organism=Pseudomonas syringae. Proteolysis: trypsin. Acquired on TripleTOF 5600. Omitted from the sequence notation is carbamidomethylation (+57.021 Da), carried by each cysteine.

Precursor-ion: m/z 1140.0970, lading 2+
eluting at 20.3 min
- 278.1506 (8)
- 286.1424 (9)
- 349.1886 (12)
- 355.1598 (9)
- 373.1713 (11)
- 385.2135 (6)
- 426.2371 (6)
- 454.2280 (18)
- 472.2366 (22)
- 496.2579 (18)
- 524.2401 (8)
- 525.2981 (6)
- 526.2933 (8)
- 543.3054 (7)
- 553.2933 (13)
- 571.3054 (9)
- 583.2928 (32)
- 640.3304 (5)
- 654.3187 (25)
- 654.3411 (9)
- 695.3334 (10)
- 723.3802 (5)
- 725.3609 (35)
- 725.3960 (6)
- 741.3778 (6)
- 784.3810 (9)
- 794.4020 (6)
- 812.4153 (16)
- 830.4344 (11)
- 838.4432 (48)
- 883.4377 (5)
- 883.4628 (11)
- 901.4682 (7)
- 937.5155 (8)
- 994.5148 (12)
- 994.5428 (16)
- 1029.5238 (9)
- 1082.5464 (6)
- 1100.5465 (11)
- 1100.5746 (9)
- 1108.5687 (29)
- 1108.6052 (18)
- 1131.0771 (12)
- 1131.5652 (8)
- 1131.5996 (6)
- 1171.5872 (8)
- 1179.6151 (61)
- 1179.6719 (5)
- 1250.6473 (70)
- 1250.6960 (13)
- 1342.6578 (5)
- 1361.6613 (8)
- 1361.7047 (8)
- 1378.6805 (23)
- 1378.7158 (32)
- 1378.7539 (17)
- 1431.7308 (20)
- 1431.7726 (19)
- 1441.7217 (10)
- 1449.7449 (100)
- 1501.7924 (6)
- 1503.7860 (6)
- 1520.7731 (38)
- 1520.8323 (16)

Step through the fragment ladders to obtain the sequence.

The precursor m/z of 1140.0970 at charge 2+ translates to a neutral mass of 2278.179 Da.

y ions in order from the C-terminus, measured from water plus a proton (19.018):
y2 278.1506: +259.1328 = a gap that may be K + M (this step gives no order)
y3 349.1886: +71.0380 = A
y4 496.2579: +147.0693 = F
y5 583.2928: +87.0349 = S
y6 654.3187: +71.0259 = A
y7 725.3609: +71.0422 = A
y8 838.4432: +113.0823 = L/I
y9 937.5155: +99.0723 = V
y10 994.5428: +57.0273 = G
y11 1108.5687: +114.0259 = N
y12 1179.6151: +71.0464 = A
y13 1250.6473: +71.0322 = A
y14 1378.7158: +128.0685 = Q
y15 1449.7449: +71.0291 = A
y16 1520.7731: +71.0282 = A
MH+ - last y ion: 758.41 = a gap, not read here

b series (read from the N-terminus; start 1.007, a proton):
b? 472.2366: +471.2293 = a gap, not read here
b? 571.3054: +99.0688 = V
b? 830.4344: +259.1290 = a gap that may be K + M (this step gives no order)
b? 901.4682: +71.0338 = A
b? 1029.5238: +128.0556 = Q
b? 1100.5465: +71.0227 = A
b? 1171.5872: +71.0407 = A
b? 1342.6578: +171.0706 = a gap that may be G + N (this step gives no order)
b? 1441.7217: +99.0639 = V

Joining the ladders at b 571.3054 and y 1520.7731: 188.12 = a gap, not read here

Result: {471.2293}V{188.12}AAQAANGVLAASFA{259.1328}, incomplete where a mass is shown. L stands for leucine or isoleucine, which have the same mass.

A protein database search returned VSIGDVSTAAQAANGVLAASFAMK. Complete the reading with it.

Gap 471.2293 -> VSIGD (471.233)
Gap 188.12 -> ST (188.080)
Gap 259.1328 -> MK (259.135)
Total: 2278.163 Da calculated, 2278.179 Da from the precursor.

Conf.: 98%
Explained peaks: 1449.7449: y15; 1250.6473: y13; 1179.6151: y12; 838.4432: y8; 1520.7731: y16; 725.3609: y7; 1378.7158: y14; 583.2928: y5; 1108.5687: y11; 654.3187: y6; 472.2366: b5; 1431.7308: y15-H2O; 454.2280: b5-H2O; 496.2579: y4; 994.5428: y10; 812.4153: b9-H2O; 553.2933: b6-H2O; 1131.0771: p-H2O 2+; 349.1886: y3; 373.1713: int(SIGD); 830.4344: b9; 883.4628: b10-H2O; 1100.5465: b12; 1441.7217: b16; 1029.5238: b11; 571.3054: b6; 1131.5652: p-NH3 2+; 278.1506: y2; 1361.7047: y14-NH3; 937.5155: y9; 1171.5872: b13; 901.4682: b10; 1082.5464: b12-H2O; 1503.7860: y16-NH3; 741.3778: b8-H2O; 1342.6578: b15; 640.3304: b7-H2O